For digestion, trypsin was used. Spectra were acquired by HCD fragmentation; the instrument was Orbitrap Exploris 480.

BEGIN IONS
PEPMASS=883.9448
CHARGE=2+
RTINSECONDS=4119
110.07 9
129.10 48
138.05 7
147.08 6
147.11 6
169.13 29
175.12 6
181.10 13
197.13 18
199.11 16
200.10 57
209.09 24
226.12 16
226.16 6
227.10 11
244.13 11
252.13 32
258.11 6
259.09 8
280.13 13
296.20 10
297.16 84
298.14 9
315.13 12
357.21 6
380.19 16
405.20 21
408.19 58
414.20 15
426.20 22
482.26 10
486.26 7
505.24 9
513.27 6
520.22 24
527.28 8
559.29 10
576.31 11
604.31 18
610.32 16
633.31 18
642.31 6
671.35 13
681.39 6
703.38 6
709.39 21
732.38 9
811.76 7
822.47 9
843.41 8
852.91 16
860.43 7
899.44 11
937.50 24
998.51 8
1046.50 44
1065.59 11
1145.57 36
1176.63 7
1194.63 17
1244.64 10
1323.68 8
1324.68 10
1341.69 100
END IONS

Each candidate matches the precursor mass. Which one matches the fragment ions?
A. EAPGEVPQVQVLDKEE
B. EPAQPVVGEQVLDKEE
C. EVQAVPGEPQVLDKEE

Selected: B, EPAQPVVGEQVLDKEE.

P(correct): 0.99
Peak labels:
405.20,y3
520.22,y4
633.31,y5
732.38,y6
860.43,y7
1046.50,y9
1145.57,y10
1244.64,y11
1341.69,y12
671.35,y12++
227.10,b2
298.14,b3
426.20,b4
259.09,y2-H2O
843.41,y7-NH3
1323.68,y12-H2O
209.09,b2-H2O
280.13,b3-H2O
408.19,b4-H2O
505.24,b5-H2O
604.31,b6-H2O
703.38,b7-H2O
199.11,a2
169.13,internal PV-CO
197.13,internal PV
200.10,internal AQ
226.12,internal QP
244.13,internal DK
258.11,internal EQ
296.20,internal PVV
297.16,internal PAQ
315.13,internal GEQ
357.21,internal LDK
414.20,internal VGEQ
482.26,internal PVVGE
486.26,internal LDKE
610.32,internal PVVGEQ
1324.68,y12-H2O 13C